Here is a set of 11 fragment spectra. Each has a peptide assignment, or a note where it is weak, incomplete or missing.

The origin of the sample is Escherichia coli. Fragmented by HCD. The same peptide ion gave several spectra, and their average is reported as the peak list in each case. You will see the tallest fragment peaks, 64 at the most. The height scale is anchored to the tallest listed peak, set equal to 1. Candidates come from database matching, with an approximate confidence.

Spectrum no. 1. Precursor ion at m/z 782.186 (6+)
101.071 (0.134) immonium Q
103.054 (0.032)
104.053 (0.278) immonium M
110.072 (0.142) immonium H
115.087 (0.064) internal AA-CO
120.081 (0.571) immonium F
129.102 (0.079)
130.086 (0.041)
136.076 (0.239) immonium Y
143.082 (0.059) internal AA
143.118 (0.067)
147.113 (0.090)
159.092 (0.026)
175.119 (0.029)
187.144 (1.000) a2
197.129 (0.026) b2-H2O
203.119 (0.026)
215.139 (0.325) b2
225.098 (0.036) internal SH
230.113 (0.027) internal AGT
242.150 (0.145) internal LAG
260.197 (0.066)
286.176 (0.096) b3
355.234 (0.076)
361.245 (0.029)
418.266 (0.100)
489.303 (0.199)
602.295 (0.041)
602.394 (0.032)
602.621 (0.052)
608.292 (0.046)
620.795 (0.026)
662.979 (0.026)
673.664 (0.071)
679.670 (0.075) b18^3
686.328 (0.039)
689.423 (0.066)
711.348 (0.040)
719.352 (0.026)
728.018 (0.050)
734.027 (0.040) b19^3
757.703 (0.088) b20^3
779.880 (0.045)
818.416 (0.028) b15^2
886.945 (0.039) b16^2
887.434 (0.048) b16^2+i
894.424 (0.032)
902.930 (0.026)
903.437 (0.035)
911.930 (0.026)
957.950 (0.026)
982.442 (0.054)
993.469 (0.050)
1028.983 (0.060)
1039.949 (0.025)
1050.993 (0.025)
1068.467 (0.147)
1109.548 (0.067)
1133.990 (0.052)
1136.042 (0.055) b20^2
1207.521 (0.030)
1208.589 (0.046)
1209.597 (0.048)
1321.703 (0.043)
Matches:
#1 TLAAQFNRPGHDIVDHYTYAFMGDGC(+57.02)MM(+15.99)EGISHEVC(+57.02)SLAGTL (prob. 20%)
#2 TLAAQFNRPGHDIVDHYTYAFMGDGC(+57.02)M(+15.99)MEGISHEVC(+57.02)SLAGTL (prob. 20%)
#3 TLAAQFNRPGHDIVDHYTYAFM(+15.99)GDGC(+57.02)MMEGISHEVC(+57.02)SLAGTL (prob. 15%)
#4 none of these (prob. 45%)

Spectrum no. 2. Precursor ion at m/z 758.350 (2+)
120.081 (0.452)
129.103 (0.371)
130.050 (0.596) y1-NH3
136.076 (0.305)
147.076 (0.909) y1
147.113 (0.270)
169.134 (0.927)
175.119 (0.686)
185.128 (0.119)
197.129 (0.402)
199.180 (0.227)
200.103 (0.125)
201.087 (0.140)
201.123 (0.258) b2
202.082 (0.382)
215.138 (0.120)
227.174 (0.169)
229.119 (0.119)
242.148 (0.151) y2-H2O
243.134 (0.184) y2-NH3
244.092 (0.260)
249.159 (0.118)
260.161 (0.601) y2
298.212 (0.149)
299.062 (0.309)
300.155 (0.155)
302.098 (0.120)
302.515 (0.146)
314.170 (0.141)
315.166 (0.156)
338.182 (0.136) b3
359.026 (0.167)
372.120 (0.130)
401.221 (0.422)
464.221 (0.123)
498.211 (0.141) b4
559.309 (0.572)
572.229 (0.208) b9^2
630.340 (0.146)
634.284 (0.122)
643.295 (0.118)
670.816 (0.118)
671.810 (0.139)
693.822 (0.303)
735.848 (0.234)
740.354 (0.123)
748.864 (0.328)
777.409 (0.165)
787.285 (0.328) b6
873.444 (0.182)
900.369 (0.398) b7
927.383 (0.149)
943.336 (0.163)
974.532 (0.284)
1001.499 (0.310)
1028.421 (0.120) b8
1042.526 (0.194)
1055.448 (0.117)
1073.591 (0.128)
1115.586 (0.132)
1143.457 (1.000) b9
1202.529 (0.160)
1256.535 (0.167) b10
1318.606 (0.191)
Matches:
#1 TVHC(+57.02)C(+57.02)ELQDILQ (prob. 99%)

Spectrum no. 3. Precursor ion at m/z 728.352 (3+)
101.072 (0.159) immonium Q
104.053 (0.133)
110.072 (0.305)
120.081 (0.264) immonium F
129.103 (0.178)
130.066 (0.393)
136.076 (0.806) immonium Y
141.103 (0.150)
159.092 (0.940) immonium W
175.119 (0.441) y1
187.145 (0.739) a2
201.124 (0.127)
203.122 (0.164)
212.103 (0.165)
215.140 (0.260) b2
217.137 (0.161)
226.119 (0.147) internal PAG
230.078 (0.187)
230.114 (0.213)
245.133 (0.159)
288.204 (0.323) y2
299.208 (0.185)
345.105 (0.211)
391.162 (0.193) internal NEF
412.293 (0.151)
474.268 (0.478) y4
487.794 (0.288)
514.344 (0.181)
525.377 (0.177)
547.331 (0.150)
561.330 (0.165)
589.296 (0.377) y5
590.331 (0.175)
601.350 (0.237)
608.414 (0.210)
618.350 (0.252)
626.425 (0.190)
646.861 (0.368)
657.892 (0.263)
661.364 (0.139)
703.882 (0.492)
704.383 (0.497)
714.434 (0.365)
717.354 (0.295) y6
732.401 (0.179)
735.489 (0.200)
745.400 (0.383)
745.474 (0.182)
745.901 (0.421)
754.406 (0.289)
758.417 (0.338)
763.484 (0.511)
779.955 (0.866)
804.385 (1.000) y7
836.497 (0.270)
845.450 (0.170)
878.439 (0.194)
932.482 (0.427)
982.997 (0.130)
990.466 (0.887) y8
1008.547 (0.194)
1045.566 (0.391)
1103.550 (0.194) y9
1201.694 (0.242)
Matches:
#1 TINEFPAGSYLWSQDGEIR (prob. 99%)

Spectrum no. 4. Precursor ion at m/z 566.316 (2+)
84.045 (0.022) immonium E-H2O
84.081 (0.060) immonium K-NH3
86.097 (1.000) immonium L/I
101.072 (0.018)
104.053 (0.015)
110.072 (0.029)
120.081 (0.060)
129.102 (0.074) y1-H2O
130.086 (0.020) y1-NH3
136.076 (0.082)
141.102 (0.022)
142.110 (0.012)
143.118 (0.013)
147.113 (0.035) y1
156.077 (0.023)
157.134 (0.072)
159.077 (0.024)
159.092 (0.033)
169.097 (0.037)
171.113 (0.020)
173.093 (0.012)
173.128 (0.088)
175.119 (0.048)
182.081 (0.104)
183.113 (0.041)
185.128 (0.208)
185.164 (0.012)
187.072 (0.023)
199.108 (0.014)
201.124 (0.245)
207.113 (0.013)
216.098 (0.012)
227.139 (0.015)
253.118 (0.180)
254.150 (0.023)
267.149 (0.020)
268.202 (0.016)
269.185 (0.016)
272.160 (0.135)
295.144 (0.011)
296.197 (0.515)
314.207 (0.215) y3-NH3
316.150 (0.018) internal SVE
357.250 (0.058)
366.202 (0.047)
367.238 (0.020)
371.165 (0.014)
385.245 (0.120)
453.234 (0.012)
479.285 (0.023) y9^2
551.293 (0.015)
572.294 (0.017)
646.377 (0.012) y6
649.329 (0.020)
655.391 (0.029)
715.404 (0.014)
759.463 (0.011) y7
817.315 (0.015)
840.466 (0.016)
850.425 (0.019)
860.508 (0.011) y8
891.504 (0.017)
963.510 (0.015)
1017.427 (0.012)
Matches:
#1 SSPTLSVEALK (prob. 99%)

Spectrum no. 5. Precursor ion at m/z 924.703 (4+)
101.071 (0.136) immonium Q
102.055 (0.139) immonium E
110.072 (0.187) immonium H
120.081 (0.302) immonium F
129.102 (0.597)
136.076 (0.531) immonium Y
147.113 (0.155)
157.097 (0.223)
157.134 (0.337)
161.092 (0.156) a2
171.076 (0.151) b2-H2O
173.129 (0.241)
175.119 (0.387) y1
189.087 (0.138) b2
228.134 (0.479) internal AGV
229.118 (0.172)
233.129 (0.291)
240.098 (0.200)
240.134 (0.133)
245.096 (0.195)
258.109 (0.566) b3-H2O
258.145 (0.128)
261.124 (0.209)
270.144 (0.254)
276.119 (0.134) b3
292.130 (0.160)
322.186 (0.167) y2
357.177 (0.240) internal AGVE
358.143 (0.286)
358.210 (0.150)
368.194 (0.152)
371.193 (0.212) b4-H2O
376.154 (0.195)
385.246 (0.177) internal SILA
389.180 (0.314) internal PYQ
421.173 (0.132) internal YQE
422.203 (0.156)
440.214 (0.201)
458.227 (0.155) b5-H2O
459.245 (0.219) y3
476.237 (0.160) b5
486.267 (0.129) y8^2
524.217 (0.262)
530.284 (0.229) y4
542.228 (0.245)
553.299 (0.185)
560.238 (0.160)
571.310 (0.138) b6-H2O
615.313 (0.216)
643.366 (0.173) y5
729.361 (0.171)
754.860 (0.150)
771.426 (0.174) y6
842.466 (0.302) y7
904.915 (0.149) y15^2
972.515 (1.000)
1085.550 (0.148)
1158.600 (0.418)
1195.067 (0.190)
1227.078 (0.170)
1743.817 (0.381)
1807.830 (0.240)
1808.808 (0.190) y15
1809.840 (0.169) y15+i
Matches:
#1 TSSLSILAIAGVEPYQEKPGEEYM(+15.99)N(+0.98)EAQLAHFR (prob. 90%)

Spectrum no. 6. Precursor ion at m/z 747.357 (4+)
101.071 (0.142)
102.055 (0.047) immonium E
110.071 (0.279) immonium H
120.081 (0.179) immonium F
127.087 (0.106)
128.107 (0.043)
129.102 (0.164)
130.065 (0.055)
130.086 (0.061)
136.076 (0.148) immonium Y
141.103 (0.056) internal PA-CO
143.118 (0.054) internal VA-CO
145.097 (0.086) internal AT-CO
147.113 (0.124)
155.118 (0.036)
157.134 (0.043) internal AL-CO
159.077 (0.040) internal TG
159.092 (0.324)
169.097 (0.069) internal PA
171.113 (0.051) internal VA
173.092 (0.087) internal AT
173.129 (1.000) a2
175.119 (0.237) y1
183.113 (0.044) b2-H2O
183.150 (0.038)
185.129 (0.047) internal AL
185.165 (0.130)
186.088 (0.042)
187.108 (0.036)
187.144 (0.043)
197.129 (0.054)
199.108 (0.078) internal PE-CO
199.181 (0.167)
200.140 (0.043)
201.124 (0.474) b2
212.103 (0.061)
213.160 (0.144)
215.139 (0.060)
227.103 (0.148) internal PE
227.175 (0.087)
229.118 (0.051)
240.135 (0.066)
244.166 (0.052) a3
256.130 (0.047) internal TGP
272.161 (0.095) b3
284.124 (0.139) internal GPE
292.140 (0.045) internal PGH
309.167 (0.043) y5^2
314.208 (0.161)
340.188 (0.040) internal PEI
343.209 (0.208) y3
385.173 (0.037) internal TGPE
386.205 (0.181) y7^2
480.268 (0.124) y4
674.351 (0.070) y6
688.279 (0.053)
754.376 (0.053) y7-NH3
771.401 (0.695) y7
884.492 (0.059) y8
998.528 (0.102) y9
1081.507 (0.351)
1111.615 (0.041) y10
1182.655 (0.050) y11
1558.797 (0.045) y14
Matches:
#1 TVATGPEIEDDYHNFDALNIPGHHPAR (prob. 99%)

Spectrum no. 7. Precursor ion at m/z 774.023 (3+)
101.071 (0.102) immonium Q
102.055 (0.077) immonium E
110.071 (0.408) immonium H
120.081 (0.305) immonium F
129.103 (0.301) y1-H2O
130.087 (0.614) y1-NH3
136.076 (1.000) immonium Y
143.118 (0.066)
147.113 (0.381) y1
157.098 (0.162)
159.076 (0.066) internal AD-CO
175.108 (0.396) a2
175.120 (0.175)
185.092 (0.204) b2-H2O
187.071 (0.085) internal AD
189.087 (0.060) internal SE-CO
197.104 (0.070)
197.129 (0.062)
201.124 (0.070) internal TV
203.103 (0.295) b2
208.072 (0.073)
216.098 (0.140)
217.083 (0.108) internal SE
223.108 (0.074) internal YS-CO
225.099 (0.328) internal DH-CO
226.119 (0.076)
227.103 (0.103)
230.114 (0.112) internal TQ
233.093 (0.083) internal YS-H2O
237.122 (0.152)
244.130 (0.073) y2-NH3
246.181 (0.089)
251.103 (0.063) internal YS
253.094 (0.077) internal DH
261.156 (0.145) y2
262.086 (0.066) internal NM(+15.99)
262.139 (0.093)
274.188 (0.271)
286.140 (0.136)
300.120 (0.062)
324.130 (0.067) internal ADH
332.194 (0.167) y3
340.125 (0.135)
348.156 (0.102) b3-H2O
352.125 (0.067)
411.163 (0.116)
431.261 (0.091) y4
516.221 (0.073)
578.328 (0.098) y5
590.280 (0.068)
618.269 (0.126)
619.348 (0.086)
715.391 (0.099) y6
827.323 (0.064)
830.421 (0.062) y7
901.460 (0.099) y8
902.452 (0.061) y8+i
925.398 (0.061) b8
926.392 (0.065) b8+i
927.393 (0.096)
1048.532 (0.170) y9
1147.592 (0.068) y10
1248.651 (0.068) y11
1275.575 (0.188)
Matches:
#1 TTYSETQNM(+15.99)TVFADHFVANK (prob. 99%)

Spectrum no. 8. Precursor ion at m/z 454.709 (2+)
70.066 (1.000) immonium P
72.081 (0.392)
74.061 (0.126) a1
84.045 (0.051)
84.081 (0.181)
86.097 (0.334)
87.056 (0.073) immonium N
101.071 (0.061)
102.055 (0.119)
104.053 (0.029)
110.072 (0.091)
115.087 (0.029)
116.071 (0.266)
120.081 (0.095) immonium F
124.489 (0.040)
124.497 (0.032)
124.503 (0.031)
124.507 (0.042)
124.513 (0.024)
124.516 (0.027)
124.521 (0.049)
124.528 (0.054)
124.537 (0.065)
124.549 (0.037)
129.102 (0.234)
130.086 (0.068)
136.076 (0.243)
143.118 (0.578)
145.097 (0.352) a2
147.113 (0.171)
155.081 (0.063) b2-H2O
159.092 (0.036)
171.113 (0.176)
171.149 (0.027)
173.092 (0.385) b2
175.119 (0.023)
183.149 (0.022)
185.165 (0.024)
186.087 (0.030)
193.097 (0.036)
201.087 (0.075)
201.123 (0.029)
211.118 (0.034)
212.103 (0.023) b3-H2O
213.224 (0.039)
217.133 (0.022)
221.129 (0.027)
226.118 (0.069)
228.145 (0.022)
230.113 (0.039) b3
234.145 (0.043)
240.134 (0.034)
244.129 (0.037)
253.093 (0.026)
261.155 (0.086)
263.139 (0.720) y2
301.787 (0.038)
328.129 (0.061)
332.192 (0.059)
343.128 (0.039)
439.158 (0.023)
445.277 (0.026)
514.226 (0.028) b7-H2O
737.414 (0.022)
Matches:
#1 TAGSSGANPF (prob. 90%)

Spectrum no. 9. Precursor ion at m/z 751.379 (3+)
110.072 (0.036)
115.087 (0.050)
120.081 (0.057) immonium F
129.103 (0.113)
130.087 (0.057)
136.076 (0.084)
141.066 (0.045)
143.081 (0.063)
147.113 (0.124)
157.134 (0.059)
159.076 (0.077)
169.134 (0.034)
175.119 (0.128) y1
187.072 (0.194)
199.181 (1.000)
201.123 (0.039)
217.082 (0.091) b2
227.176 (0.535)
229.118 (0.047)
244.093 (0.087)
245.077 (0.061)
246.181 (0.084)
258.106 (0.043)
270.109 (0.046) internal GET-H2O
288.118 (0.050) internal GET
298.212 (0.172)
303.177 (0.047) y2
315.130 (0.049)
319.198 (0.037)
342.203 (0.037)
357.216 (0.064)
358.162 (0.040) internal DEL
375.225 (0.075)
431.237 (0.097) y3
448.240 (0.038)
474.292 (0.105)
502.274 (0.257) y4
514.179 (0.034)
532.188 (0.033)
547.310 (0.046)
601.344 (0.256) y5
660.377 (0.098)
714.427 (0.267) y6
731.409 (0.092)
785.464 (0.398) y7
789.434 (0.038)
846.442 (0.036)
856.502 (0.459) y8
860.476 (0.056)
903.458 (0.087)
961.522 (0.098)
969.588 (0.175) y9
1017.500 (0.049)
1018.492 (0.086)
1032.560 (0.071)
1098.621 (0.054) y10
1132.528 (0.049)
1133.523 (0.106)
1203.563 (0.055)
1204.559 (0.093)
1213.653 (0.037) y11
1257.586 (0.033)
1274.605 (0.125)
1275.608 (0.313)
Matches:
#1 TDFM(+15.99)LKGETDELAALVAQQR (prob. 99%)

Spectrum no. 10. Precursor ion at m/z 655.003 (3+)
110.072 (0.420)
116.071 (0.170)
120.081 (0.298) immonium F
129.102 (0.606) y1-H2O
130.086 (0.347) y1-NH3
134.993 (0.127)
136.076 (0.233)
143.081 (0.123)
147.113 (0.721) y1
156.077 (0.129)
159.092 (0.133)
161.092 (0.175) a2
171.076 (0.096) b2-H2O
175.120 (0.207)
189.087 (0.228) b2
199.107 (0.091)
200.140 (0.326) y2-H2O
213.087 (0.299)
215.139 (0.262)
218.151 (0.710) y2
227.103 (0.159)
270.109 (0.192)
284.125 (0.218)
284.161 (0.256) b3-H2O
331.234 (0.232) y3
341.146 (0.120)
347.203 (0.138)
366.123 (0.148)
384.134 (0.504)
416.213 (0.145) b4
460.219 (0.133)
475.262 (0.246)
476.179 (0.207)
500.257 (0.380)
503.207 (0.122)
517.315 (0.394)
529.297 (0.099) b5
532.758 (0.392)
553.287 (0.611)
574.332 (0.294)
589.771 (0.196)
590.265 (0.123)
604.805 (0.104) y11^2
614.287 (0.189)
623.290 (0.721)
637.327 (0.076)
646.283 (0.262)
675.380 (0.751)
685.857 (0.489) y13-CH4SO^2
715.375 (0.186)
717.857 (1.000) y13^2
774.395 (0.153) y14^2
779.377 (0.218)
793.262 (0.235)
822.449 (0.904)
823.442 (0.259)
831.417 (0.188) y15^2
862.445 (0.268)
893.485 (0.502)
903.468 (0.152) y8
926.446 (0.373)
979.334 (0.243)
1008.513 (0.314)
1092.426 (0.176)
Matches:
#1 STLNLPETGFPM(+15.99)RGDLAK (prob. 99%)

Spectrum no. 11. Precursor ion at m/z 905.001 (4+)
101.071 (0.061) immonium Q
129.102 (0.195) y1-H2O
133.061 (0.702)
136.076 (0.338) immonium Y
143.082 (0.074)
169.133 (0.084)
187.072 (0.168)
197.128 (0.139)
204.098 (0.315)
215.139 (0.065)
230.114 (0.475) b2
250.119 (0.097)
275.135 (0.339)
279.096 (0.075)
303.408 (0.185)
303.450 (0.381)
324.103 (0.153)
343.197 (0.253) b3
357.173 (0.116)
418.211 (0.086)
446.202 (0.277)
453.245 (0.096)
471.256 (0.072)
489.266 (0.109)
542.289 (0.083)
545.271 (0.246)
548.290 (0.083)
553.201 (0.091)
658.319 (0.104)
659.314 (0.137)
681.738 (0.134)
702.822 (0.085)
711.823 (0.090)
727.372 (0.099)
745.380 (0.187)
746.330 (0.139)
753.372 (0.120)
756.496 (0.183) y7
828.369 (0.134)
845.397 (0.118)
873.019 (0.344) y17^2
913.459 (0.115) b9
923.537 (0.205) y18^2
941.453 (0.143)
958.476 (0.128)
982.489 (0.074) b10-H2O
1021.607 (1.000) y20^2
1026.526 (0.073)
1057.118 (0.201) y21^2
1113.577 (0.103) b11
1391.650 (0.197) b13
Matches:
#1 TQLPSGSELSLYDIAPVTPGVAVDLSHIPTAVKIK (prob. 90%)